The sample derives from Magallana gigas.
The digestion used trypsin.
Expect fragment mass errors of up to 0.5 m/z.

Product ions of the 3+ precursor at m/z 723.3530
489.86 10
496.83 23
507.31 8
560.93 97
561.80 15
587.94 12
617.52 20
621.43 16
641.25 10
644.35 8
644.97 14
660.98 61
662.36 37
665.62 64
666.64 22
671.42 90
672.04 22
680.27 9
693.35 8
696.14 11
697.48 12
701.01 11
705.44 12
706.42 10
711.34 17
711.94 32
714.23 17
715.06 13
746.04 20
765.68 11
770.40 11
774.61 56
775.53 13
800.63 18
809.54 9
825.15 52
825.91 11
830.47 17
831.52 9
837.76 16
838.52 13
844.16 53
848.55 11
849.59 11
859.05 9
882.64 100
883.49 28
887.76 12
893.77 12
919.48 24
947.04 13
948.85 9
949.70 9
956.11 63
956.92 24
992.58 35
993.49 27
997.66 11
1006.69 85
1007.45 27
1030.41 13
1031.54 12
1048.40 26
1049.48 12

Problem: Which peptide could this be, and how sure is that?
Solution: GVTFDTGGISIKPSQGMDAMR
Probability correct: 0.99

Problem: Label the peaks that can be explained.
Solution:
882.64 y17++
560.93 y10++
671.42 y19+++
1006.69 y19++
956.11 y18++
660.98 y12++
774.61 y15++
825.15 y16++
992.58 y9
993.49 y9 isotope
1048.40 b11
746.04 y14++
617.52 y11++
621.43 b6
1049.48 b11 isotope
997.66 b20++ or y19-H2O++
848.55 b9
680.27 y6

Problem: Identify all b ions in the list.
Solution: b6, b9 and b11.